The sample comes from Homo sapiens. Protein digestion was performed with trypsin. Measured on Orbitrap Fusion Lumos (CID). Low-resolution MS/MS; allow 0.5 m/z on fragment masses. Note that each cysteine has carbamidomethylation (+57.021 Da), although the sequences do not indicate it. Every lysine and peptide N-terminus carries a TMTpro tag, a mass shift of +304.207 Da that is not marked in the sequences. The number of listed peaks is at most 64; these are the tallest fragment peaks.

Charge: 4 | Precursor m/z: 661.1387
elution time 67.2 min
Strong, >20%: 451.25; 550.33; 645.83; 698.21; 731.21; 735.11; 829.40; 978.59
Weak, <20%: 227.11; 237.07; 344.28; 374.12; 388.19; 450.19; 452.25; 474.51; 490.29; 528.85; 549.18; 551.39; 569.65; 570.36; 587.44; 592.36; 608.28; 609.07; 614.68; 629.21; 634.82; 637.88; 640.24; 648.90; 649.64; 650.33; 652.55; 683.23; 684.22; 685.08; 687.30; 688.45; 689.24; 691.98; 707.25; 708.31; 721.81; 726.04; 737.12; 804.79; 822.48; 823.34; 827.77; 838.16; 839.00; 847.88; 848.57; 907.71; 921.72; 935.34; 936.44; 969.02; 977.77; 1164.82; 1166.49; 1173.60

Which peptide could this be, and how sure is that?
SSLDLDKTPEFLHVK, 0.99

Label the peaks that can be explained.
{"451.25": "y1", "550.33": "y2", "687.30": "y3", "344.28": "y3++", "474.51": "y5++", "1173.60": "y7", "587.44": "y7++", "637.88": "y8++", "569.65": "y9+++", "645.83": "y11+++", "707.25": "b4", "935.34": "b6", "735.11": "b8++", "847.88": "b10++", "921.72": "b11++", "977.77": "b12++", "698.21": "b13+++", "731.21": "b14+++", "839.00": "b10-H2O++", "969.02": "b12-H2O++", "684.22": "b7++ or y12+++", "452.25": "y1 isotope", "551.39": "y2 isotope", "708.31": "b4 isotope", "936.44": "b6 isotope"}